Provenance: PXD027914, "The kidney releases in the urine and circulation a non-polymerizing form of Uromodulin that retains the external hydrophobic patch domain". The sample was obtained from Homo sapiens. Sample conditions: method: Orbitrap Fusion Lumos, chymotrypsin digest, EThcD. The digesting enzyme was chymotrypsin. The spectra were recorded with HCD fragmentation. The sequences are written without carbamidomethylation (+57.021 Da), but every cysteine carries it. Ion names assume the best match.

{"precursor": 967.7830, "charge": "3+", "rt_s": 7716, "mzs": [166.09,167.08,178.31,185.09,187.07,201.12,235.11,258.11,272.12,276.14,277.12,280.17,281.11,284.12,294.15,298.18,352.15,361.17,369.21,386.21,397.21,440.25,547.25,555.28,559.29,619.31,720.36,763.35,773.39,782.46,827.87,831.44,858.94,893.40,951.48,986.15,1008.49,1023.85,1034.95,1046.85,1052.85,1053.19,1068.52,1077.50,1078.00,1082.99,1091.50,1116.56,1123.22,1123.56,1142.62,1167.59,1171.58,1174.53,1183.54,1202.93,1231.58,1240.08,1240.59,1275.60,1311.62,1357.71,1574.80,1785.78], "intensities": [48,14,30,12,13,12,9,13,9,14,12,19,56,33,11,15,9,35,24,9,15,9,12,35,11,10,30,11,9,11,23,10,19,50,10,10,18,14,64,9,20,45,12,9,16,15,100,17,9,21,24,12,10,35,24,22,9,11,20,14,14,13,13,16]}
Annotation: 166.09 y1, 167.08 internal-PS-H2O, 185.09 internal-PS, 187.07 internal-AD, 201.12 internal-SL, 258.11 internal-AAD, 280.17 internal-LPS-H2O, 281.11 y2, 284.12 internal-PAD, 298.18 internal-LPS, 352.15 y3, 369.21 internal-PSLA, 397.21 internal-PADL, 440.25 b4-H2O, 555.28 internal-PSLAAD, 720.36 y7, 763.35 b13++, 827.87 b14++, 893.40 b15++, 1034.95 b18++, 1068.52 b9, 1082.99 b19-NH3++, 1091.50 b19++, 1116.56 y11, 1167.59 b10, 1174.53 b21-H2O++, 1183.54 b21++, 1231.58 b22-NH3++, 1240.08 b22++, 1240.59 b22++ 13C, 1275.60 b23++, 1785.78 b15
Match: LEKSHCIAEVENDEMPADLPSLAADF
Certainty: highly likely
Modified residues: only the fixed ones
Molecular formula: C124H193N31O45S2
Monoisotopic mass: 2900.3208 Da
Error: +2.2 ppm
Explained intensity: 62%
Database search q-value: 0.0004
Source protein: Albumin (ALB, P02768)
Position in protein: 308-333
Observed mass: 2900.327 Da